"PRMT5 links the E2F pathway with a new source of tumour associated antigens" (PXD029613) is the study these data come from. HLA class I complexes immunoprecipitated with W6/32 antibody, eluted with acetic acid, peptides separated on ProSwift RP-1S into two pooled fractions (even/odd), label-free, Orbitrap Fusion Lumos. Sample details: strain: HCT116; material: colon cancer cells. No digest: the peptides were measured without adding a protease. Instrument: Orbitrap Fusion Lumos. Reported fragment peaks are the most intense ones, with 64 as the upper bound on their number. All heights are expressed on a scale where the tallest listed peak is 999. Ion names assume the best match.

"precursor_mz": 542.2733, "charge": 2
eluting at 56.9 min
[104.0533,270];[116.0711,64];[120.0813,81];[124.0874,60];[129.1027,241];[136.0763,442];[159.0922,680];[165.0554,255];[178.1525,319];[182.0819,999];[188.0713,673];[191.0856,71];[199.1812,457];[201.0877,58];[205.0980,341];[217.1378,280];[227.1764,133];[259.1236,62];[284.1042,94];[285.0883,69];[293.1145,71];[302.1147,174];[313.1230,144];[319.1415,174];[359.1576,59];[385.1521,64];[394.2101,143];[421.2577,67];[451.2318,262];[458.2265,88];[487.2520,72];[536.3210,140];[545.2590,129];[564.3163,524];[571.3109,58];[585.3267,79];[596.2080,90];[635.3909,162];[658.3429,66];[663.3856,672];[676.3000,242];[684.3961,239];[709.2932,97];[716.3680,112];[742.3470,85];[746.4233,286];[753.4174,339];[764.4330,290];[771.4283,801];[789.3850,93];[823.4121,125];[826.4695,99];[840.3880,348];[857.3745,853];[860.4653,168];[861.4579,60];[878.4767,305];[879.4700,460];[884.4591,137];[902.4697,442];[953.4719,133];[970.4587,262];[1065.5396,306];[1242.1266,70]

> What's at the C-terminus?
Tyrosine, i.e. Y.

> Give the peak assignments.
ion	m/z
y1	182.08
y2	313.12
y6	742.35
y7	857.37
y8	970.46
b2	227.18
b5	585.33
b6	684.40
b7	771.43
b8	902.47
b7-H2O	753.42
b8-H2O	884.46
a2	199.18
int DKD	359.16
int DKDV	458.23
imm. M	104.05
imm. Y	136.08

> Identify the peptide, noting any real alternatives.
  LLDKDVSMY 99%

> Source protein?
Homeobox protein CDX-2 (CDX2, Q99626), residues 6 to 14.